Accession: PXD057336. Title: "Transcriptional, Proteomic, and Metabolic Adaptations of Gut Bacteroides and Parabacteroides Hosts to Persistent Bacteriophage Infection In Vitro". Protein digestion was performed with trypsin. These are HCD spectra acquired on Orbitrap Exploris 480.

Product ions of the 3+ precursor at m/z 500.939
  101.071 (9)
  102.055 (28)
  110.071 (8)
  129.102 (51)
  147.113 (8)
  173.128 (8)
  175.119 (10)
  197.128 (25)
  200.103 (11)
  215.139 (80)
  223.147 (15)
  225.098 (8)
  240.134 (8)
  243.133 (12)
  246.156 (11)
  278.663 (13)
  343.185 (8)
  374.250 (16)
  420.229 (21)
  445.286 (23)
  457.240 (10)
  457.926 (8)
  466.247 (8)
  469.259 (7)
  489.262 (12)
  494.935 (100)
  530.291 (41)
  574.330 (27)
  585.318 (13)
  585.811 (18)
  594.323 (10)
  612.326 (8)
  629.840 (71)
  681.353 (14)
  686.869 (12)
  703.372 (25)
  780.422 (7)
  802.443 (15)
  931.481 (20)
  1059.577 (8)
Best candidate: EIAQKEVEEAKAR
Estimated probability: 0.99
Mods: none
Formula: C63H109N19O23
Matched intensity: 81%
Bonds covered: 12 of 12
Precursor neutral mass: 1499.795 Da
Residues the ladder does not order: none
Fragment assignments: 101.07 -> Q immonium, 102.06 -> a1+, 175.12 -> y1+, 200.10 -> int. AQ, 215.14 -> a2+, 223.15 -> y4++, 243.13 -> b2+, 246.16 -> y2+, 278.66 -> y5-H2O++, 343.19 -> y6-H2O++, 374.25 -> y3+, 420.23 -> y11+++, 445.29 -> y4+, 457.24 -> y8-H2O++, 457.93 -> y12+++, 466.25 -> y8++, 494.94 -> precursor-H2O+++, 530.29 -> y9++, 574.33 -> y5+, 585.32 -> y10-H2O++, 585.81 -> y10-NH3++, 594.32 -> y10++, 629.84 -> y11++, 681.35 -> b6-H2O+, 703.37 -> y6+, 780.42 -> b7-H2O+, 802.44 -> y7+, 931.48 -> y8+, 1059.58 -> y9+